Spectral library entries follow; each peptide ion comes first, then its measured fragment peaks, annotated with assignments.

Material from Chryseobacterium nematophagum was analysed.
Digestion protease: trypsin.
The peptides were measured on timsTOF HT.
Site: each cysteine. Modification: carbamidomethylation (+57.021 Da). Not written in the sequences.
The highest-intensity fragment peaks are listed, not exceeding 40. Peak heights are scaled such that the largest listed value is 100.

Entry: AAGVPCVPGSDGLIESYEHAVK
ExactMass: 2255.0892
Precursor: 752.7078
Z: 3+
mass: [258.092, 271.176, 299.170, 357.159, 454.278, 499.250, 527.244, 583.319, 627.329, 640.332, 655.324, 713.294, 717.287, 746.383, 770.315, 801.397, 816.352, 833.417, 855.410, 883.401, 931.449, 944.449, 962.460, 996.482, 1068.479, 1075.545, 1245.650, 1356.614, 1455.670, 1455.692, 1503.738, 1583.768, 1601.783, 1604.802, 1700.853, 1712.760, 1811.829, 1939.929, 1957.938, 2057.015]
intensity: [6, 7, 2, 13, 2, 2, 2, 2, 1, 2, 3, 4, 2, 3, 6, 17, 2, 12, 2, 9, 2, 2, 16, 2, 2, 10, 3, 3, 2, 2, 2, 3, 9, 2, 11, 3, 4, 3, 100, 3]
label: ["int(PC)", "a4", "b4", "int(VPC)", "y4", null, "int(PGSDGL)", "y5", "a7", null, "b7", null, null, "y6", null, "y15(2+)", null, "y7", null, null, null, "y8-18", "y8", null, "b12", "y9", "y11", null, null, null, null, "y15-18", "y15", null, "y16", null, null, "y18-18", "y18", "y19"]
Probability correct: 99%